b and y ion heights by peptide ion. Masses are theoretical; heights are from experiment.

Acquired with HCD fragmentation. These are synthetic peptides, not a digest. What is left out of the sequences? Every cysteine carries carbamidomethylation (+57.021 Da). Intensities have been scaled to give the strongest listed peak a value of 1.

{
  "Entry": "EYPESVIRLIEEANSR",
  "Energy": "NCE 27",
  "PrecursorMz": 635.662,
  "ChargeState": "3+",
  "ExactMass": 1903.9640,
  "mass_to_charge": [175.119,293.113,447.231,544.296,576.274,600.838,650.373,693.889,705.316,758.410,806.936,818.400],
  "rel": [0.014,0.070,0.028,0.056,0.042,0.099,0.085,0.366,0.113,0.211,1.000,0.028],
  "ion": ["y1","b2","y4","y9²⁺","y5","y10²⁺","y11²⁺","y12²⁺","y6","y13²⁺","y14²⁺","y7"]
}

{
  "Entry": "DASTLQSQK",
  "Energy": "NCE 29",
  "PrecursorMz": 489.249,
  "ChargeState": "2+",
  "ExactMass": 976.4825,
  "mass_to_charge": [147.113,187.071,274.103,275.171,362.203,396.217,490.262,603.346,704.394,791.426,862.463],
  "rel": [0.212,0.586,0.091,0.071,0.344,0.030,0.283,0.515,0.444,1.000,0.030],
  "ion": ["y1","b2","b3","y2","y3","y7²⁺","y4","y5","y6","y7","y8"]
}

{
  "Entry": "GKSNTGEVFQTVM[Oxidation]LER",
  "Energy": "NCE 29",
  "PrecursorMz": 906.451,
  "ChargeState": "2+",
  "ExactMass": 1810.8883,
  "mass_to_charge": [175.119,186.124,273.156,387.199,417.246,488.246,564.281,663.349,674.310,764.397,773.379,892.456,920.447,1039.524,1138.593,1149.553,1248.622,1267.635,1324.657,1425.704,1539.747,1626.779],
  "rel": [0.600,0.700,0.200,0.200,0.200,0.300,0.300,0.300,0.200,0.700,0.400,0.500,0.200,1.000,0.600,0.100,0.100,0.300,0.600,0.300,0.100,0.300],
  "ion": ["y1","b2","b3","b4","y3","b5","y4","y5","b7","y6","b8","y7","b9","y8","y9","b11","b12","y10","y11","y12","y13","y14"]
}

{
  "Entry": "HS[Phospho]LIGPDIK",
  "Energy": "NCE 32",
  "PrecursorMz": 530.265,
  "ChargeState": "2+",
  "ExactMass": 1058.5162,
  "mass_to_charge": [147.113,260.197,305.065,375.224,418.149,472.277,529.298,531.233,588.254,642.382,755.466,800.334,913.418,922.465],
  "rel": [0.670,1.000,0.190,0.050,0.090,0.120,0.400,0.290,0.160,0.120,0.170,0.460,0.060,0.070],
  "ion": ["y1","y2","b2","y3","b3","y4","y5","b4","b5","y6","y7","b7","b8","y8"]
}

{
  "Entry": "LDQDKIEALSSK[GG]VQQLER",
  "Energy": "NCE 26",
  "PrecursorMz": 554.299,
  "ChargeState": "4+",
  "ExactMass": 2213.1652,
  "mass_to_charge": [175.119,229.118,304.162,337.185,396.883,417.246,421.716,434.577,457.235,472.204,501.270,507.788,513.777,545.304,551.304,557.293,581.664,594.820,599.983,600.299,620.006,651.362,662.692,673.363,686.881,701.034,713.383,721.878,751.402,772.431,835.441,842.425,913.463,1026.547,1101.601],
  "rel": [0.110,0.370,0.170,0.060,0.030,0.200,0.100,0.030,0.160,0.040,0.030,0.160,0.100,0.420,0.280,0.150,0.060,0.840,0.040,0.120,0.130,0.360,0.590,0.530,0.260,1.000,0.110,0.050,0.110,0.280,0.040,0.090,0.470,0.060,0.030],
  "ion": ["y1","b2","y2","y5²⁺","y9³⁺","y3","b7²⁺","y10³⁺","b8²⁺","b4","y12³⁺","y7²⁺","b9²⁺","y4","y8²⁺","b10²⁺","y14³⁺","y9²⁺","b15³⁺","b5","y15³⁺","y10²⁺","y16³⁺","y5","y11²⁺","y17³⁺","b6","b12²⁺","y12²⁺","y6","b14²⁺","b7","b8","b9","y8"]
}

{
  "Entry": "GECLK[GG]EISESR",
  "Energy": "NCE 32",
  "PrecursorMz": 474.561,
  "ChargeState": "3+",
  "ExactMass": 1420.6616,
  "mass_to_charge": [175.119,187.071,239.616,262.151,347.102,391.194,460.186,478.226,481.749,538.291,591.310,618.306,702.324,720.352,831.367,962.490],
  "rel": [0.090,0.150,0.020,0.370,0.220,0.160,0.050,1.000,0.070,0.030,0.390,0.030,0.120,0.410,0.080,0.110],
  "ion": ["y1","b2","y4²⁺","y2","b3","y3","b4","y4","y7²⁺","y8²⁺","y5","y9²⁺","b5","y6","b6","y7"]
}

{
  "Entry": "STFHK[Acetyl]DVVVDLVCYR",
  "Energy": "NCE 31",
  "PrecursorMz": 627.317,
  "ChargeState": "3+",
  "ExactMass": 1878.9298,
  "mass_to_charge": [175.119,189.087,299.144,338.182,355.686,379.677,429.211,473.214,478.745,498.213,528.280,585.793,597.281,643.320,710.365,758.347,825.392,857.415,924.461,956.484,1023.529,1055.552,1170.579,1283.663],
  "rel": [0.080,0.030,0.030,0.060,0.020,0.100,0.120,0.050,0.080,0.500,0.020,0.030,0.670,0.090,0.480,0.400,1.000,0.910,0.620,0.540,0.070,0.040,0.180,0.030],
  "ion": ["y1","b2","y4²⁺","y2","y5²⁺","b6²⁺","b7²⁺","b4","b8²⁺","y3","b9²⁺","b10²⁺","y4","b5","y5","b6","y6","b7","y7","b8","y8","b9","b10","b11"]
}

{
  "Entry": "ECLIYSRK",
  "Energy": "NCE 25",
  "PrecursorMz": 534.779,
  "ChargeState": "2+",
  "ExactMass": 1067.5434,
  "mass_to_charge": [147.113,290.081,303.214,333.700,390.246,403.165,470.258,516.249,553.309,666.393,779.477,922.445],
  "rel": [0.030,0.390,0.030,0.020,0.310,0.320,0.290,0.080,1.000,0.600,0.580,0.060],
  "ion": ["y1","b2","y2","y5²⁺","y3","b3","y7²⁺","b4","y4","y5","y6","b7"]
}

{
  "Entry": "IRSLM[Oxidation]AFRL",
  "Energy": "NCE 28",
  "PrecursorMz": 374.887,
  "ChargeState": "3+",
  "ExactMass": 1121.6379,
  "mass_to_charge": [132.102,179.116,218.139,235.658,253.658,270.192,288.203,309.176,327.176,357.224,435.271,470.309,505.284,506.309,617.344,653.344,688.381],
  "rel": [0.030,0.020,0.010,0.020,0.020,0.070,0.100,0.050,0.020,0.230,0.400,0.970,0.230,1.000,0.120,0.090,0.020],
  "ion": ["y1","b3²⁺","y3²⁺","b4²⁺","y4²⁺","b2","y2","b5²⁺","y5²⁺","b3","y3","b4","y8²⁺","y4","b5","y5","b6"]
}

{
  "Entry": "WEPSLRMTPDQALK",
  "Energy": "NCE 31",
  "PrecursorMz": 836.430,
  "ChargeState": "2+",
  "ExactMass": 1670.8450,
  "mass_to_charge": [147.113,260.197,316.129,331.234,459.293,549.774,671.372,678.869,706.835,743.390,763.377,769.399,772.420,903.460,1001.487,1098.540,1213.567,1341.626,1356.730,1412.663,1525.747],
  "rel": [0.240,0.210,0.240,0.090,0.170,0.040,0.100,1.000,0.130,0.080,0.040,0.020,0.040,0.020,0.130,0.060,0.250,0.060,0.270,0.140,0.090],
  "ion": ["y1","y2","b2","y3","y4","b9²⁺","y6","y12²⁺","b12²⁺","y13²⁺","b13²⁺","b6","y7","y8","b8","b9","b10","b11","y12","b12","b13"]
}

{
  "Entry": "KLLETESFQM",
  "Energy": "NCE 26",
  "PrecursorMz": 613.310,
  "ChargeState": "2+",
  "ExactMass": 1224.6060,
  "mass_to_charge": [150.058,278.117,355.270,401.221,425.185,474.755,484.313,538.785,714.403,801.435,871.350,948.504,1076.562],
  "rel": [0.830,0.380,0.120,0.080,0.060,0.070,0.210,0.240,0.280,0.780,0.070,1.000,0.830],
  "ion": ["y1","y2","b3","b7²⁺","y3","b8²⁺","b4","b9²⁺","b6","b7","y7","b8","b9"]
}